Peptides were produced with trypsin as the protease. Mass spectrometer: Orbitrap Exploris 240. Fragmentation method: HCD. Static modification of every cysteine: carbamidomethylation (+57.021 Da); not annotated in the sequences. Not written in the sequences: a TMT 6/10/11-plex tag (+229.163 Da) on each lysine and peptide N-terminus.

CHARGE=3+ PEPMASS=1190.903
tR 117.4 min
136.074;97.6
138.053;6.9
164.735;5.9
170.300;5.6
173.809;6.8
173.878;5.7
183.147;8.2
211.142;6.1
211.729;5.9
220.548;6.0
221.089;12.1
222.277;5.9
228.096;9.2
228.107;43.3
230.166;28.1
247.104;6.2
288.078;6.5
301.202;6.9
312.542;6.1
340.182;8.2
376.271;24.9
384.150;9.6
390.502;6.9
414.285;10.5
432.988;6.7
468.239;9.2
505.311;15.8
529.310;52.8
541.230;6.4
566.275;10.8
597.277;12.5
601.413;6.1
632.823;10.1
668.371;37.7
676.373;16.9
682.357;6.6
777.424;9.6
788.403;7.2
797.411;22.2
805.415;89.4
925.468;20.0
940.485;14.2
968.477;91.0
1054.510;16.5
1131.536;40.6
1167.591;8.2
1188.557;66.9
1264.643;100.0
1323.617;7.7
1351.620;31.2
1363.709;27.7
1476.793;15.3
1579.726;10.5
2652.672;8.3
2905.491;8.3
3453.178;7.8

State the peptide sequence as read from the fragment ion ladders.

Precursor neutral mass is 3569.687 Da (m/z 1190.903, charge state 3+).

Starting from water plus a proton (19.018), the y series reads from the C-terminus:
y1 376.271: +357.253 = K(+229.16)
y2 505.311: +129.040 = E
y3 668.371: +163.060 = Y
y4 797.411: +129.040 = E
y5 925.468: +128.057 = Q
y6 1054.510: +129.042 = E
y7 1167.591: +113.081 = L/I
y8 1264.643: +97.052 = P
y9 1363.709: +99.066 = V
y10 1476.793: +113.084 = L/I
Difference between MH+ and the last y ion: 2093.90 = an open gap

In the b series, reading runs from the N-terminus and begins at a proton (1.007):
b1 301.202: +300.195 = A with the terminal +229.16
b2 414.285: +113.083 = L/I
b3 529.310: +115.025 = D
b4 676.373: +147.063 = F
b5 805.415: +129.042 = E
b6 968.477: +163.062 = Y
b7 1131.536: +163.059 = Y
b8 1188.557: +57.021 = G
b9 1351.620: +163.063 = Y
b11 1579.726: +228.106 = a gap consistent with D + L/I, or E + V, or M + P

Between the cleavages of b 1579.726 and y 1476.793, by the precursor mass: 515.18 = an open gap

Result: ALDFEYYGY{228.106}{515.18}LVPLEQEYEK, incomplete where a mass is shown. L = Leu or Ile.

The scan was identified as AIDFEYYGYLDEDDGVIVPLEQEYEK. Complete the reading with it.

LD accounts for the 228.106 gap (calc. 228.111).
EDDGV accounts for the 515.18 gap (calc. 515.186).
Calculated mass 3569.738 Da; observed 3569.687 Da.

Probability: 99%
Assignments: imm(Y) = 136.074, internal-PL-CO = 183.147, internal-PL = 211.142, internal-YG = 221.089, tag ion = 230.166, internal-DDG = 288.078, b1+ = 301.202, internal-PLE = 340.182, y1+ = 376.271, internal-YYG = 384.150, b2+ = 414.285, internal-PLEQ = 468.239, y2+ = 505.311, b3+ = 529.310, internal-PLEQE = 597.277, y8++ = 632.823, y3+ = 668.371, b4+ = 676.373, y9++ = 682.357, a5+ = 777.424, y4+ = 797.411, b5+ = 805.415, y5+ = 925.468, a6+ = 940.485, b6+ = 968.477, y6+ = 1054.510, b7+ = 1131.536, y7+ = 1167.591, b8+ = 1188.557, y8+ = 1264.643, a9+ = 1323.617, b9+ = 1351.620, y9+ = 1363.709, y10+ = 1476.793, b11+ = 1579.726